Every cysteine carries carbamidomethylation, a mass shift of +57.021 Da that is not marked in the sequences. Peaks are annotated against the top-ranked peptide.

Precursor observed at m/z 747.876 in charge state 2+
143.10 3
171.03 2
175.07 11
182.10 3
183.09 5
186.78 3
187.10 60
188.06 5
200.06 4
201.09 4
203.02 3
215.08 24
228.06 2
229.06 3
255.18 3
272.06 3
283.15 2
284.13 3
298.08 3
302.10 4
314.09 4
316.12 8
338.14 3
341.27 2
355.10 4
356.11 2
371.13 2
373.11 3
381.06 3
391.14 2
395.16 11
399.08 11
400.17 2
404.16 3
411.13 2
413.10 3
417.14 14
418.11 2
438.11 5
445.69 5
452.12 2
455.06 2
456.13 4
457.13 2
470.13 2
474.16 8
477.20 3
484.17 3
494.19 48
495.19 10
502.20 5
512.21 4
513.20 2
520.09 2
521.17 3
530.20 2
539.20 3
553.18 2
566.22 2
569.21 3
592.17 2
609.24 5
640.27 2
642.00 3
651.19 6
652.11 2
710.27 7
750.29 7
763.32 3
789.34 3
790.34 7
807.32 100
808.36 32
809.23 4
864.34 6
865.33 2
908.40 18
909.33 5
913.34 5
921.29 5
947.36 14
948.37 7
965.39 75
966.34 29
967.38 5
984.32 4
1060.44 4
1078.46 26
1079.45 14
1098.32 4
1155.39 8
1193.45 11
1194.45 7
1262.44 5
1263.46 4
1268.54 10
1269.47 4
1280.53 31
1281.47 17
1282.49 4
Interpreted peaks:
175.07  y1
187.10  a2
215.08  b2
284.13  b3-H2O
302.10  b3
338.14  y2
395.16  y3
399.08  b4-H2O
400.17  b4-H2O isotope
417.14  b4
418.11  b4 isotope
477.20  y4-NH3
494.19  y4
495.19  y4 isotope
502.20  a5
512.21  b5-H2O
530.20  b5
569.21  b6-H2O
592.17  y5-NH3
609.24  y5
710.27  y6
789.34  y7-H2O
790.34  y7-NH3
807.32  y7
808.36  y7 isotope
908.40  y8
909.33  y8 isotope
947.36  y9-H2O
965.39  y9
966.34  y9 isotope
1060.44  y10-H2O
1078.46  y10
1079.45  y10 isotope
1193.45  y11
1194.45  y11 isotope
1262.44  y12-H2O
1280.53  y12
1281.47  y12 isotope
Best candidate: TLSDLGTPTDVGYR
Certainty: 99%
Not ruled out: nothing close
Elemental formula: C64H103N17O24
Theoretical neutral mass: 1493.7362 Da
Intensity explained: 73%
Bond coverage: 12 of 13
Source protein: Photosystem II oxygen evolving complex protein PsbP (Tery_0164, Q11A16)
Protein positions: 80-93
Observed mass: 1493.737 Da

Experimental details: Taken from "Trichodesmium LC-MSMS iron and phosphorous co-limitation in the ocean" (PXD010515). This sample is of Trichodesmium erythraeum IMS101 origin. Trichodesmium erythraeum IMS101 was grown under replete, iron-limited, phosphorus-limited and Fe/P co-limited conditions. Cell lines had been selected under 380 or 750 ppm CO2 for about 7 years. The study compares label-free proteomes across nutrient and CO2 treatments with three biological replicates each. Conditions of this sample: strain: IMS101. The digestion used trypsin. Spectrometer: Orbitrap Fusion. Fragments were measured at unit resolution, so match them within 0.5 m/z.